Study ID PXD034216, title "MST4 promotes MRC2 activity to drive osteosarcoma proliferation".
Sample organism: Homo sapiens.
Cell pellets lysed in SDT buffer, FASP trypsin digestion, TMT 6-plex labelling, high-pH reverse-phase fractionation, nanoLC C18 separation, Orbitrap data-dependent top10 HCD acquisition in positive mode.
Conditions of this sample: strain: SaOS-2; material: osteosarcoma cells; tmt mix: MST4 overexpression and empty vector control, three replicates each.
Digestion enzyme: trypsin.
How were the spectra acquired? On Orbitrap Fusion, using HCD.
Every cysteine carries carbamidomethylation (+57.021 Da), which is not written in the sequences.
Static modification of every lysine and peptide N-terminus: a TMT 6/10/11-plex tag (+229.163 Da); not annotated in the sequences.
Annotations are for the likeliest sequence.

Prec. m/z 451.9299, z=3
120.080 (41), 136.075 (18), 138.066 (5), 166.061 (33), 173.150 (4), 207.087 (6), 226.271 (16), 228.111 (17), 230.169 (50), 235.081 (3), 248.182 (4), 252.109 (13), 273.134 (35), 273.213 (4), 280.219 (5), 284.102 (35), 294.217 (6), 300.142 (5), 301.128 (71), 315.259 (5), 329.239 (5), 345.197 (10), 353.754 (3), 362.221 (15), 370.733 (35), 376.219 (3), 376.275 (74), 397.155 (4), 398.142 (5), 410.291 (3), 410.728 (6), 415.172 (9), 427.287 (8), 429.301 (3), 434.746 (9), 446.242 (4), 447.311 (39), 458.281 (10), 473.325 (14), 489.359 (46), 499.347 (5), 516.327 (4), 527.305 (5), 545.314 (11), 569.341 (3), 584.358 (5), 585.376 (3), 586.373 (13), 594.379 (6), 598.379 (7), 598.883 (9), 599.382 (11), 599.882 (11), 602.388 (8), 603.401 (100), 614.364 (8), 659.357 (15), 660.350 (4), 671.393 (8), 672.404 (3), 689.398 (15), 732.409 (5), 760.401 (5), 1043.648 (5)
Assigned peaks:
376.275  y1
447.311  y2
594.379  y3
345.197  b1
458.281  b2
545.314  b3
659.357  b4
760.401  b5
429.301  y2-H2O
527.305  b3-H2O
732.409  a5
120.080  imm F
230.169  tag ion
Call: DLSNTFAK [99%]
Mods: only the fixed ones
Explained intensity: 29%
Backbone bonds with an ion: 7 of 7
Protein: Syntaxin-5 (STX5, Q13190)
Taxon: Homo sapiens
Measured neutral mass: 1352.768 Da